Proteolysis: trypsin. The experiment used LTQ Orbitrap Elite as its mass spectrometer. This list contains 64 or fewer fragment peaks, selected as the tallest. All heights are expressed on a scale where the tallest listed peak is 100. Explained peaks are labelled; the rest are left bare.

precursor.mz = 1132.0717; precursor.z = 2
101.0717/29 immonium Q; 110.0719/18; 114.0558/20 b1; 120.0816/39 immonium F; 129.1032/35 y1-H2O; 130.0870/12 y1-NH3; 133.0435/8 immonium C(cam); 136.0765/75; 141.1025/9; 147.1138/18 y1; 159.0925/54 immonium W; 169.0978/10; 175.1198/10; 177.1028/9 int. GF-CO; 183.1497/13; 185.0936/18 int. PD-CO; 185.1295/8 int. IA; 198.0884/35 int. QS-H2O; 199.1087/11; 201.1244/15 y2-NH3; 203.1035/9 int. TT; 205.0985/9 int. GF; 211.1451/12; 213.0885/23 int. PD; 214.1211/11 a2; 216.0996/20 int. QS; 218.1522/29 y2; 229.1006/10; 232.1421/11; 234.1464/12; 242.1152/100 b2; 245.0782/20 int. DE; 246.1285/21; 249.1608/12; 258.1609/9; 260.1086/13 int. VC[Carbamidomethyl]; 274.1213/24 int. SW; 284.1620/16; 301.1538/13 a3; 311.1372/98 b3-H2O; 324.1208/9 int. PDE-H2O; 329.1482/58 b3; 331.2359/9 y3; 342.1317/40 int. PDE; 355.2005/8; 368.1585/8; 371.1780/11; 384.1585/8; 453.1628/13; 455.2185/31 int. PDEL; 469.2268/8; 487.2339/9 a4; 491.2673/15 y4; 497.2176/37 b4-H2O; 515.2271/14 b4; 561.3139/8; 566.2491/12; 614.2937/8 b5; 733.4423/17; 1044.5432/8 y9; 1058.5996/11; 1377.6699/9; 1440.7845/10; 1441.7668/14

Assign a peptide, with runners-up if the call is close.
1. [Acetyl]-AQSWVTTAGFQPDELVC[Carbamidomethyl]IAK (almost certain)